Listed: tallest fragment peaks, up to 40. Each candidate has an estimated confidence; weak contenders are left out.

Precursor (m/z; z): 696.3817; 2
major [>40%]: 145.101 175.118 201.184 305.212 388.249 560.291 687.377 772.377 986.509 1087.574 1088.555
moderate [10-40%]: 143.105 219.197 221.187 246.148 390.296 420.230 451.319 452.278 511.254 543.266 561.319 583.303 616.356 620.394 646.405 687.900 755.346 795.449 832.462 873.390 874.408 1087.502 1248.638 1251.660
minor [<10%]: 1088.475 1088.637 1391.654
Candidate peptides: {"(+304.21)-TLTPDQWAR": "95%"}
Elemental formula: C55[13C]7H98N17[15N]O18; Calculated mass: 1390.7512 Da; Mass error: -1.7 ppm; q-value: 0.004; Protein match: BolA-like protein 2 (BOLA2, Q9H3K6); Measured neutral mass: 1390.749 Da
Fragment matches: 175.118 (y1), 560.291 (y4), 772.377 (y6), 986.509 (y8), 620.394 (b3), 832.462 (b5), 543.266 (y4-NH3), 755.346 (y6-NH3), 687.377 (p-H2O 2+), 305.212 (tag ion)

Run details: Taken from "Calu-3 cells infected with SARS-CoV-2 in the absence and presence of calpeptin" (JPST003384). The sample analysed here came from Homo sapiens. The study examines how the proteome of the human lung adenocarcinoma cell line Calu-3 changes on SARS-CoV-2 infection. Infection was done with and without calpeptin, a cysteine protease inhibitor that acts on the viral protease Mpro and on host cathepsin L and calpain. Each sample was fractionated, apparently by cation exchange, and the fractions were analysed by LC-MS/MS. The digestion used trypsin. MS/MS acquired on TripleTOF 5600.